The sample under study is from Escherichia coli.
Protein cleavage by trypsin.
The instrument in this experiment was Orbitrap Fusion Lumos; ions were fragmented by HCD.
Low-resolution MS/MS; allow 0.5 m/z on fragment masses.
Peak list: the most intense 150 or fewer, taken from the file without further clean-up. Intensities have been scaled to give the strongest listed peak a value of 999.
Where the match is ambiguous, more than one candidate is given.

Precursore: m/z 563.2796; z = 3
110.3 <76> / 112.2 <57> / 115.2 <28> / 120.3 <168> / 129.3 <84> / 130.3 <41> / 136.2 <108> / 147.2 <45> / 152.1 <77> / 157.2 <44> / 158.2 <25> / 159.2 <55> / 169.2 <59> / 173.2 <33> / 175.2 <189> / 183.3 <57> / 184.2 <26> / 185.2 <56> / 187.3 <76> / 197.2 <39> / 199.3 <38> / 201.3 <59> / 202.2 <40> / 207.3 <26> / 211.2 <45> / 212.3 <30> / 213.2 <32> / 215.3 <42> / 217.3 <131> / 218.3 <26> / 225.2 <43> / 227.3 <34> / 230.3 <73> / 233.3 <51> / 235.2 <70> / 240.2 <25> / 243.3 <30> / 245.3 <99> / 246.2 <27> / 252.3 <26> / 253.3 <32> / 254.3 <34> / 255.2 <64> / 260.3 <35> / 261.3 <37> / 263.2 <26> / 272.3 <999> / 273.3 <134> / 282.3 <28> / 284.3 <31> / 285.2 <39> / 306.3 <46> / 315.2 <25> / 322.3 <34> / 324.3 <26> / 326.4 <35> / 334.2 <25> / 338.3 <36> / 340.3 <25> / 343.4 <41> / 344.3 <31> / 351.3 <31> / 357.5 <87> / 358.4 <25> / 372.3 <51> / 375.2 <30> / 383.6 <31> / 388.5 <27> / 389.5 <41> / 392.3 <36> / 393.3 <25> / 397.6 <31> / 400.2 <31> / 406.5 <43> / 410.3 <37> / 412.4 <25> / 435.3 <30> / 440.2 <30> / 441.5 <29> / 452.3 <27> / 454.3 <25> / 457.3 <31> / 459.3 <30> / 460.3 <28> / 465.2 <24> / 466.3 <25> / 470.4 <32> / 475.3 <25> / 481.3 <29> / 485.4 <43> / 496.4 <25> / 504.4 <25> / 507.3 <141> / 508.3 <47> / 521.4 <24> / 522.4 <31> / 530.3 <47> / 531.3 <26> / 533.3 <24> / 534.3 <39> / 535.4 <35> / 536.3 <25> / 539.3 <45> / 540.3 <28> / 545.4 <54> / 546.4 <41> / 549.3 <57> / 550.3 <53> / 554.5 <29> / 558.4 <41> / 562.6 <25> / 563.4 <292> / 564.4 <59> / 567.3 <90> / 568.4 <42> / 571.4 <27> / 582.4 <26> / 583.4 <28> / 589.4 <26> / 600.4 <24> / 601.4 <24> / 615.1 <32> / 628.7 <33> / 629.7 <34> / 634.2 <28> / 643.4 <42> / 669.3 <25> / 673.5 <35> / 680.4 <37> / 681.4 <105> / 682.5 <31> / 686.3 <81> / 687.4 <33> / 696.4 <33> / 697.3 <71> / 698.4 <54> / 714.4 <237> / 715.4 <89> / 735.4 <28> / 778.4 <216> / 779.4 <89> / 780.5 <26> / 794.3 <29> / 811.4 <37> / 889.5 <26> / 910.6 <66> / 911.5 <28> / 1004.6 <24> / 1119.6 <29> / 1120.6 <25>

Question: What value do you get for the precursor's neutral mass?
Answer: Multiplying (m/z − 1.00728) by 3 gives a neutral mass of 1686.817 Da.

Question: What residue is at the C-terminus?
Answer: Arginine, i.e. R.

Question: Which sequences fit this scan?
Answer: NDLSHFPVPFFDPR (0.99)

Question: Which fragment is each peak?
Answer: 175.2: y1, 272.3: y2, 534.3: y4, 681.4: y5, 778.4: y6, 567.3: b5, 714.4: b6, 811.4: b7, 910.6: b8, 686.3: a6, 120.3: imm F, 568.4: b5 M+1, 682.5: y5 M+1, 715.4: b6 M+1, 779.4: y6 M+1, 911.5: b8 M+1